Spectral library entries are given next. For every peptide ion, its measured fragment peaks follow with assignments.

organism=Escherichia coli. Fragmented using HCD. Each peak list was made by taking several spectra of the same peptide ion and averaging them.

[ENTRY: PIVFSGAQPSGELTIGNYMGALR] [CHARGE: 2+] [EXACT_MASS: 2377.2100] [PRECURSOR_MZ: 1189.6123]
175.119  8 [y1]
175.416  5
183.150  29 [a2]
211.145  41 [b2]
226.119  5 [internal QP]
229.155  10
244.130  10
310.213  31 [b3]
363.167  4 [internal FSGA]
365.220  7
416.262  6 [y4]
428.214  8
429.286  6 [a4]
457.282  9 [b4]
491.226  7
544.312  5 [b5]
547.302  5 [y5]
590.294  5
644.368  8 [a7]
672.373  11 [b7]
689.399  9
800.431  17 [b8]
881.430  22 [y8]
994.512  8 [y9]
1095.560  11 [y10]
1208.643  8 [y11]
1394.707  7 [y13]
1481.740  6 [y14]
1512.879  8
1561.773  6 [y15-NH3]
1578.799  100 [y15]
1689.823  8 [y16-NH3]
1706.851  12 [y16]
1777.886  7 [y17]
1834.917  14 [y18]
1921.947  13 [y19]
2069.007  10 [y20]
Confidence in the match: 99%

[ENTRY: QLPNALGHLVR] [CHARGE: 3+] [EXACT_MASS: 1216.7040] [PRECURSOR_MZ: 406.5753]
101.071  13 [a1]
110.072  56 [imm(H)]
120.081  47
129.066  24
129.102  50
130.065  19
130.087  23
136.076  36
141.066  22
147.113  25
158.092  23 [y1-NH3]
159.092  24
167.081  22
169.133  16
173.128  29
175.119  84 [y1]
184.108  14 [internal PN-CO]
196.145  83
197.128  96
199.180  19
201.123  18
212.103  62 [internal PN]
214.155  74 [a2]
224.139  29 [b2-H2O]
262.669  25 [y4(2+)]
274.187  39 [y2]
283.140  49 [internal PNA]
291.178  19 [y5(2+)]
326.194  23 [y9(3+)]
351.203  13
387.271  55 [y3]
440.261  23 [y8(2+)]
488.787  13 [y9(2+)]
506.273  13 [b5-H2O]
524.331  22 [y4]
581.352  100 [y5]
694.435  35 [y6]
765.471  38 [y7]
790.410  28
879.514  45 [y8]
Confidence in the match: 99%

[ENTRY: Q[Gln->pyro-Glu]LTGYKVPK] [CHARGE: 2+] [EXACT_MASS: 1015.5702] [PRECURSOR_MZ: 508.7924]
72.081  72 [imm(V)]
74.061  32 [imm(T)]
84.045  16 [a1]
84.081  49 [imm(K-NH3)]
86.097  89 [imm(L/I)]
101.071  12
110.071  21
116.071  19
120.081  16
129.102  72 [y1-H2O]
130.086  15 [y1-NH3]
136.076  100 [imm(Y)]
143.081  15
147.113  35 [y1]
158.092  10
161.092  15
171.076  14
175.119  41
189.087  14
197.128  23 [a2]
201.123  15
215.101  13
226.154  27 [y2-H2O]
244.165  74 [y2]
251.102  27
262.151  22
322.186  10
326.172  12 [b3]
361.183  10
365.182  11 [b4-H2O]
383.194  14 [b4]
396.734  12 [y7(2+)]
404.225  13
448.255  14 [internal GYKV]
471.328  11 [y4]
533.283  11
543.360  17
546.256  10 [b5]
589.297  10
773.419  20 [b7]
Confidence in the match: 99%